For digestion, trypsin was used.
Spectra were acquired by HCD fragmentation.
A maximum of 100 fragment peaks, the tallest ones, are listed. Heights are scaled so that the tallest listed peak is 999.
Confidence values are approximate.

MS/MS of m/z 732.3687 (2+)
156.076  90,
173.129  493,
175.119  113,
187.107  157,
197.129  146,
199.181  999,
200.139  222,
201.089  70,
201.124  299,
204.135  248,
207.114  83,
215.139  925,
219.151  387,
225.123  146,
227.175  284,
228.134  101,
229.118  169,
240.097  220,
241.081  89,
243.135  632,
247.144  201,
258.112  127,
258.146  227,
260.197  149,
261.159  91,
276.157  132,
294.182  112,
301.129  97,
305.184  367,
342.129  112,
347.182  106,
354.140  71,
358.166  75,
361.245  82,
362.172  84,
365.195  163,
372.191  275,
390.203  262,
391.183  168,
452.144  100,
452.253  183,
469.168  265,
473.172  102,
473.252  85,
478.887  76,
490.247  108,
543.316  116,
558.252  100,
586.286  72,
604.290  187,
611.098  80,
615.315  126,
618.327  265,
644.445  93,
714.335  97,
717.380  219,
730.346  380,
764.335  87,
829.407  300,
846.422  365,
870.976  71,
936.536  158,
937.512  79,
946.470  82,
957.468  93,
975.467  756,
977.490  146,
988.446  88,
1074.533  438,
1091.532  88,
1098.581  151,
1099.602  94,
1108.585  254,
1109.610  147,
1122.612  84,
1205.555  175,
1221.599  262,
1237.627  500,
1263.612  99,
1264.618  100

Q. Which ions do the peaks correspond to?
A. [(276.157, "y2"), (391.183, "y3"), (490.247, "y4"), (604.290, "y5"), (717.380, "y6"), (846.422, "y7"), (975.467, "y8"), (1074.533, "y9"), (1221.599, "y10"), (243.135, "b2"), (390.203, "b3"), (258.146, "y2-H2O"), (586.286, "y5-H2O"), (225.123, "b2-H2O"), (372.191, "b3-H2O"), (215.139, "a2")]

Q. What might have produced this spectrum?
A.
  ELFVEELNVDEK	confident
Another precursor seems to contribute: EQNDFVDYFTGK [z=2] - y2 204.135, y3 305.184, y4 452.253, y5 615.315, y6 730.346, y7 829.407, y10 1205.555